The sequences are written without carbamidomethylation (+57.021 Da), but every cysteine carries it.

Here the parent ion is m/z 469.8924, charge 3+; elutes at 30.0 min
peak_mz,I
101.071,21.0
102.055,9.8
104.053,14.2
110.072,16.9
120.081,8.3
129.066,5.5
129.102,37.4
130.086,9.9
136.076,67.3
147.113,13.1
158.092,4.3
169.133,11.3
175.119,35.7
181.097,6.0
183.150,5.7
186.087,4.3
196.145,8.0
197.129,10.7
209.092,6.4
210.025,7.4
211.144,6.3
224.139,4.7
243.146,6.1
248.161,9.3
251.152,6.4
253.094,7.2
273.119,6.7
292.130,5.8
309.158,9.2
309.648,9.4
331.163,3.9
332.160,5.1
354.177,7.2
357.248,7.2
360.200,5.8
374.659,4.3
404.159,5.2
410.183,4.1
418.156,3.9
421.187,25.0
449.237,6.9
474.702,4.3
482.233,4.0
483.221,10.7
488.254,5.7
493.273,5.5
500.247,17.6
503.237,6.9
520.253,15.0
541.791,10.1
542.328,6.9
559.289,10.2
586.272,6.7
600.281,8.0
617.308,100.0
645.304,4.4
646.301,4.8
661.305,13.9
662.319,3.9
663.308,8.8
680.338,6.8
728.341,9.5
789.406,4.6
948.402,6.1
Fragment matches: y1 +R at 175.119, y3 +MD at 421.187, y4 +V at 520.253, y5 +P at 617.308, y5++ at 309.158, b2 +NK at 243.146, b4 +EQ at 500.247, b5 +Y at 663.308, b5++ at 332.160, y1-NH3 at 158.092, y2-NH3 at 273.119, y3-NH3 at 404.159, y5-NH3 at 600.281, y6-NH3 at 728.341, b3-H2O at 354.177, b4-H2O at 482.233, b4-NH3 at 483.221, b5-H2O at 645.304, PV-CO internal at 169.133, PV internal at 197.129, QY internal at 292.130, YQPV internal at 488.254, Q immonium at 101.071, E immonium at 102.055, M immonium at 104.053, Y immonium at 136.076
Best match: NKEQYQPVMDR
Assignment confidence: near certain
Modifications: none
Formula: C59H94N18O20S
Theoretical neutral mass: 1406.6612 Da
Error: -4.2 ppm
Backbone bonds with an ion: 7 of 10

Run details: Digestion was done with trypsin. These are HCD spectra acquired on Q Exactive.